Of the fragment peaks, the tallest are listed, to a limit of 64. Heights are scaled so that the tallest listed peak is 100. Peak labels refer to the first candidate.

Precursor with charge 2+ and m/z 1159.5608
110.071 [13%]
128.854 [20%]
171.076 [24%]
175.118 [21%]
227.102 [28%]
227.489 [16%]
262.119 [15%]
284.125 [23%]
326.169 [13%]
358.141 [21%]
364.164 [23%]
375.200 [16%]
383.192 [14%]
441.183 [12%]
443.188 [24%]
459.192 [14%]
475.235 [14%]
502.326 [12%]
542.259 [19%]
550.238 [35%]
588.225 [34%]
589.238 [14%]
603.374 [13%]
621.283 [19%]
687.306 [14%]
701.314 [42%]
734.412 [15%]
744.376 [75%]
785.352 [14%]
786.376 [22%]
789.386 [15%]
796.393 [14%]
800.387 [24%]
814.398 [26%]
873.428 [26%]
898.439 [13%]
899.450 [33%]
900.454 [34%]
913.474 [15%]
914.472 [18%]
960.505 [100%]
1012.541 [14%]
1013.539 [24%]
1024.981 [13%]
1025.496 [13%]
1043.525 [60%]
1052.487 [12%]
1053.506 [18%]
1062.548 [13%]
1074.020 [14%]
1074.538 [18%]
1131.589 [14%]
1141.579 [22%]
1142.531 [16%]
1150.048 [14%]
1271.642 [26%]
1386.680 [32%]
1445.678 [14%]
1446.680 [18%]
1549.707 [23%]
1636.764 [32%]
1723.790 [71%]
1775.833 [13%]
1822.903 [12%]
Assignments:
ion	m/z
y1	175.118
y3	475.235
y6	744.376
y7	873.428
y9	1043.525
y11	1271.642
y12	1386.680
y13	1549.707
y14	1636.764
y15	1723.790
y18^2	1024.981
y19^2	1053.506
y9-H2O	1025.496
b9-H2O	914.472
internal-GPE	284.125
internal-PEV	326.169
internal-GPEV	383.192
immonium H	110.071
Plausible peptides:
1) VLGPEVSSYDLDGLEPATHYR | high, 99%
Modified residues: none; Intensity explained: 35%; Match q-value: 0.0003; From protein: Collagen alpha-1(VII) chain (COL7A1, A0AAA9TK71); Taxon: Bos taurus; Observed mass: 2317.107 Da; Order not fixed by the main ion series: V1-L2, P4-V6, L11-D12, G13-L14, P16-T18, H19-Y20

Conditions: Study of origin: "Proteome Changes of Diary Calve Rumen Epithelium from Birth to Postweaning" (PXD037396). The sample was sourced from Bos taurus. Enzymatic digestion was performed using trypsin. Spectra from Q Exactive HF, fragmentation method HCD.